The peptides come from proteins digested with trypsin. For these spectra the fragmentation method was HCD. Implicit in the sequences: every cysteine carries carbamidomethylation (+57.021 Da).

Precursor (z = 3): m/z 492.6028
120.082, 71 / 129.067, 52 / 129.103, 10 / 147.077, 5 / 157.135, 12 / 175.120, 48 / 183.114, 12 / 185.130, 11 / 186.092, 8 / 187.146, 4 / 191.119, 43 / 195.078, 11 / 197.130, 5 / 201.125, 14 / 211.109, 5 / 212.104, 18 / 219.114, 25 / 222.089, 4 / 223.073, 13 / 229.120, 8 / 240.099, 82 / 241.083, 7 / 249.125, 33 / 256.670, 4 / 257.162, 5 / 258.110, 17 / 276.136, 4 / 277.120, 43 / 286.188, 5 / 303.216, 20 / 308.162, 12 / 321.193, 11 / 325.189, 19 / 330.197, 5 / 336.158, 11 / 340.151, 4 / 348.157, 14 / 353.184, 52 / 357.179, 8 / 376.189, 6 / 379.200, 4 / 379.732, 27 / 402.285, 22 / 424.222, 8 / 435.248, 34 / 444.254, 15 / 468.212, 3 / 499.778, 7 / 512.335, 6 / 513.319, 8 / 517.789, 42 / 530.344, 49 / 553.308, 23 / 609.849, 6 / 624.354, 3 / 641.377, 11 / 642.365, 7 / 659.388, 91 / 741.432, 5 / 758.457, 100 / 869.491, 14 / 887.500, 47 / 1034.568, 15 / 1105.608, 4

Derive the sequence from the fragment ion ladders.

The neutral mass of the precursor (m/z 492.6028, 3+) is 1474.787 Da.

y-ion series, C-terminus onward, starting at 19.018 (water plus a proton):
y1 175.120: +156.102 = R
y2 303.216: +128.096 = K
y3 402.285: +99.069 = V
y4 530.344: +128.059 = Q
y5 659.388: +129.044 = E
y6 758.457: +99.069 = V
y7 887.500: +129.043 = a mass that would fit E
y8 1034.568: +147.068 = F
y9 1105.608: +71.040 = A
Whole peptide (MH+) minus the last y ion: 370.19 = a gap that this step does not resolve

Together the steps give {370.19}AF{129.043}VEQVKR, with each open stretch written as its mass.

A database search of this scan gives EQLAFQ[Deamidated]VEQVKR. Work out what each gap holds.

The gap of 370.19 is EQL, calculated 370.185.
The gap of 129.043 is Q[Deamidated], calculated 129.043.
Calculated mass 1474.778 Da; observed 1474.787 Da.

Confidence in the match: near certain, 99%
Identified fragments:
m/z 175.120: y1
m/z 303.216: y2
m/z 402.285: y3
m/z 530.344: y4
m/z 659.388: y5
m/z 330.197: y5²⁺
m/z 758.457: y6
m/z 379.732: y6²⁺
m/z 887.500: y7
m/z 444.254: y7²⁺
m/z 1034.568: y8
m/z 517.789: y8²⁺
m/z 1105.608: y9
m/z 553.308: y9²⁺
m/z 609.849: y10²⁺
m/z 258.110: b2
m/z 286.188: y2-NH3
m/z 512.335: y4-H2O
m/z 513.319: y4-NH3
m/z 257.162: y4-NH3²⁺
m/z 641.377: y5-H2O
m/z 642.365: y5-NH3
m/z 321.193: y5-H2O²⁺
m/z 741.432: y6-NH3
m/z 869.491: y7-H2O
m/z 435.248: y7-H2O²⁺
m/z 240.099: b2-H2O
m/z 241.083: b2-NH3
m/z 353.184: b3-H2O
m/z 424.222: b4-H2O
m/z 157.135: int. LA-CO
m/z 185.130: int. LA
m/z 191.119: int. AF-CO
m/z 201.125: int. Q[Deamidated]V-CO
m/z 219.114: int. AF
m/z 229.120: int. Q[Deamidated]V
m/z 249.125: int. FQ[Deamidated]-CO
m/z 277.120: int. FQ[Deamidated]
m/z 348.157: int. AFQ[Deamidated]
m/z 357.179: int. VEQ
m/z 376.189: int. FQ[Deamidated]V
m/z 120.082: immonium F